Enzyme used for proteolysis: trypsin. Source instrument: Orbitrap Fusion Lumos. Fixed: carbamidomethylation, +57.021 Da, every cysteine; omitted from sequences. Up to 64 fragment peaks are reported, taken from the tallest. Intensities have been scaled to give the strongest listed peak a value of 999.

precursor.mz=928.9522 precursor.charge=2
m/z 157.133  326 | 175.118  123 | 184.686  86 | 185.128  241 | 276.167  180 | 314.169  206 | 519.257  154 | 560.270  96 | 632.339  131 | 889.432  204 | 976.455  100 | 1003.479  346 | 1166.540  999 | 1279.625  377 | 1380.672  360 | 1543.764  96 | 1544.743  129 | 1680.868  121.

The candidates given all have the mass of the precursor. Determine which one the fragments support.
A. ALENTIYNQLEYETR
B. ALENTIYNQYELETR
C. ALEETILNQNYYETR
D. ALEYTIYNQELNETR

Candidate D. Totals of matched b and y ions: 5 for A, 5 for B, 5 for C and 11 for D.

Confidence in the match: confident
Annotation: 1166.540 [y9], 1279.625 [y10], 1380.672 [y11], 1003.479 [y8], 157.133 [a2], 185.128 [b2], 314.169 [b3], 889.432 [y7], 276.167 [y2], 519.257 [y4], 632.339 [y5], 175.118 [y1], 560.270 [b5-H2O]